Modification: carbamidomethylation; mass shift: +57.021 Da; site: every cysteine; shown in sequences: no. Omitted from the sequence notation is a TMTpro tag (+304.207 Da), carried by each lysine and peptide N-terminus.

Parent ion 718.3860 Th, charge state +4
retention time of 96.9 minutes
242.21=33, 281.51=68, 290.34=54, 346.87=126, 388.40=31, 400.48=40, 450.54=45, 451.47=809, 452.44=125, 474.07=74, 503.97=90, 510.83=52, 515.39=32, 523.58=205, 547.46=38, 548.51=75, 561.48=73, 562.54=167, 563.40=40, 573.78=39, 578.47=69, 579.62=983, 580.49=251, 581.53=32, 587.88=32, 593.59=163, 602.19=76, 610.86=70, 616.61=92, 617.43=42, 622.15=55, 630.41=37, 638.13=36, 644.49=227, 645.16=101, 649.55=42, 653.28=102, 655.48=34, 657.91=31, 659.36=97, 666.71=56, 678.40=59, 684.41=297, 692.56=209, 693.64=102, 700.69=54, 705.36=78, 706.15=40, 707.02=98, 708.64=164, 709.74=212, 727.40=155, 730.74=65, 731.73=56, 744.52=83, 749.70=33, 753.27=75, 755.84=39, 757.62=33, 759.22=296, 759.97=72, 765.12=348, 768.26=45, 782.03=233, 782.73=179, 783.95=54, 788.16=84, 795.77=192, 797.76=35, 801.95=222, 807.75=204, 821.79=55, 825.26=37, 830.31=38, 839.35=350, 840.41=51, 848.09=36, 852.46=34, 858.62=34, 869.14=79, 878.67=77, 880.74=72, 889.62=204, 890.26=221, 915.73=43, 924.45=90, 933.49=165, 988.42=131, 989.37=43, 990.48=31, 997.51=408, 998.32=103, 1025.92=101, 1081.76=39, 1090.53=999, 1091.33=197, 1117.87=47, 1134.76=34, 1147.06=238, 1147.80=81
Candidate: EIHDFVLEQFNTSQGELQK, secure, 99%
Modified residues: only the fixed ones | Monoisotopic mass: 2869.5107 Da | Precursor error: +1.5 ppm | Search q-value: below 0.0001 | Source protein: Phosphatidylinositol 4-kinase alpha (PI4KA, P42356) | Residues: 398-416 | Order not shown by the fragments: E1-H3, D4-V6, L7-E8
Ions assigned: y1 = 451.47 | y2 = 579.62 | y3 = 692.56 | y3++ = 346.87 | y5 = 878.67 | y6++ = 503.97 | b3 = 684.41 | b6++ = 523.58 | b8++ = 644.49 | b9++ = 708.64 | b10++ = 782.03 | b11++ = 839.35 | b12++ = 889.62 | b15++ = 1025.92 | b16++ = 1090.53 | b17++ = 1147.06 | y2-NH3 = 562.54 | y1 isotope = 452.44 | y2-NH3 isotope = 563.40 | y2 isotope = 580.49 | y3 isotope = 693.64

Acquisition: Taxon: Homo sapiens. Sample conditions: strain: Ramos; material: cells. The digestion used trypsin. The fragments were produced by CID. The fragment scans are low resolution (about ±0.5 m/z).